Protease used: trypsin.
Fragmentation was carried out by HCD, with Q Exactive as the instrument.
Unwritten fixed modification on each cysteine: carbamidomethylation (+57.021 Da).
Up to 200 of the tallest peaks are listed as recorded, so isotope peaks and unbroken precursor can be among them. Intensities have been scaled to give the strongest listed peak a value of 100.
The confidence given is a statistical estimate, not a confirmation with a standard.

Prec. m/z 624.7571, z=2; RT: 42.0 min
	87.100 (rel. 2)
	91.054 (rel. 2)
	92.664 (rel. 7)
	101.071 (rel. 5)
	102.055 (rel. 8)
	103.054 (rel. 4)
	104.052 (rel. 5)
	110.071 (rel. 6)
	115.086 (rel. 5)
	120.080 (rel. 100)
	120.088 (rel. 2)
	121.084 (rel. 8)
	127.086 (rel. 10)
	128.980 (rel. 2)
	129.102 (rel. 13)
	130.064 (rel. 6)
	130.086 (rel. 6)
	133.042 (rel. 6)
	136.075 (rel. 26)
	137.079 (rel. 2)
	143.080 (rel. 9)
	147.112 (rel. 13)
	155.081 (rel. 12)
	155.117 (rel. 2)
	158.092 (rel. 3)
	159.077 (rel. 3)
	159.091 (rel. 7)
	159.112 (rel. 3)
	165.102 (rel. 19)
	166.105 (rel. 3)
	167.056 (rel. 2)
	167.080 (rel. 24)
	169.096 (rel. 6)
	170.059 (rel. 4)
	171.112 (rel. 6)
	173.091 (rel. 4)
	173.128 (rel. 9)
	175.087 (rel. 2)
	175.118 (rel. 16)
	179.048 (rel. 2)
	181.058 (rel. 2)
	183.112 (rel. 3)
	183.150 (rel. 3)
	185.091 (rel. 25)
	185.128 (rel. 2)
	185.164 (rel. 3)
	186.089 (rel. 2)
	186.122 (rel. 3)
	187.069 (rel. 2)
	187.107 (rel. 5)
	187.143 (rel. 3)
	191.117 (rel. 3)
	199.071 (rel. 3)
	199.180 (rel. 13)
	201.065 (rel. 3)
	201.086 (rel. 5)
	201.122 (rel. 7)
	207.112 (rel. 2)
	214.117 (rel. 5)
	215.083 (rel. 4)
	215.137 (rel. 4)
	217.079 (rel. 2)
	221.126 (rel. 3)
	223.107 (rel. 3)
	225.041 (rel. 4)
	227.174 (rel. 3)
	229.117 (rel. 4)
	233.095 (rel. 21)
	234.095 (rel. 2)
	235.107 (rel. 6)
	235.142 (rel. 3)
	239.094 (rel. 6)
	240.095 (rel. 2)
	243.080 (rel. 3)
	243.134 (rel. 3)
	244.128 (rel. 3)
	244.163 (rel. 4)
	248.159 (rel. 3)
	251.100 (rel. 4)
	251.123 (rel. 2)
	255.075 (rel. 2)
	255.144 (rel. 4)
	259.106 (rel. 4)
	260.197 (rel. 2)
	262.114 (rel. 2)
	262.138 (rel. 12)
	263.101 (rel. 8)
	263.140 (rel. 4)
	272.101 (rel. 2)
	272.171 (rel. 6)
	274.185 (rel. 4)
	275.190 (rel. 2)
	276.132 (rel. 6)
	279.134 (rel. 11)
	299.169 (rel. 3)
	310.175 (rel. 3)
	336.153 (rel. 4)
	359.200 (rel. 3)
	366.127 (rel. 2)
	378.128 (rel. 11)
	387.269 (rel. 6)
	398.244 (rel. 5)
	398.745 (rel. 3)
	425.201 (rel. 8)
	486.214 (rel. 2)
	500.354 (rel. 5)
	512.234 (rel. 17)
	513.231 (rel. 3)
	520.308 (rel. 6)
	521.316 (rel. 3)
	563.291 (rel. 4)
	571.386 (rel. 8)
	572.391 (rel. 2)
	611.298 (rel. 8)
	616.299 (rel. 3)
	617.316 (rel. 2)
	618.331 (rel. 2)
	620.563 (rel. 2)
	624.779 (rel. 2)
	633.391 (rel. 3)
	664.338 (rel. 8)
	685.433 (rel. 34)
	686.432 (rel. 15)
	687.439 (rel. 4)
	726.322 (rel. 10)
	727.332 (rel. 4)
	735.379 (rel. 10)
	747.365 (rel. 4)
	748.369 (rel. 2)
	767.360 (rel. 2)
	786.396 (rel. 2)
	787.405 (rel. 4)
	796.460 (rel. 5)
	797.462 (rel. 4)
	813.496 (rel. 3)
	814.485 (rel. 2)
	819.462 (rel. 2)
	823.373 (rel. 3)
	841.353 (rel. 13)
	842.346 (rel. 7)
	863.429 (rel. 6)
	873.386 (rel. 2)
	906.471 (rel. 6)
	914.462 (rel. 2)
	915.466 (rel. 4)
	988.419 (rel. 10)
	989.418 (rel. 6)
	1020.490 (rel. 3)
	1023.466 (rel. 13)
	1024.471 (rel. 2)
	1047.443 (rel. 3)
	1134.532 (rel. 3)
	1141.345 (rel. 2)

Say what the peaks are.
| m/z | ion |
|---|---|
| 147.11 | y1 |
| 262.14 | y2 |
| 425.20 | y3 |
| 512.23 | y4 |
| 611.30 | y5 |
| 726.32 | y6 |
| 841.35 | y7 |
| 988.42 | y8 |
| 129.10 | y1-18 |
| 130.09 | y1-17 |
| 244.13 | y2-18 |
| 243.08 | b2-18 |
| 102.06 | a1 |
| 233.10 | a2 |
| 366.13 | internal SYD |
| 378.13 | internal FDD |
| 104.05 | immonium M |
| 120.08 | immonium F |
| 136.08 | immonium Y |
| 121.08 | immonium F M+1 |
| 137.08 | immonium Y M+1 |
| 263.14 | y2 M+1 |
| 727.33 | y6 M+1 |
| 989.42 | y8 M+1 |

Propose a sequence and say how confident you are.
EMFDDVSYDK, 99%

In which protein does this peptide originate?
Endoplasmic reticulum aminopeptidase 1 (ERAP1, Q9NZ08), residues 431 to 440.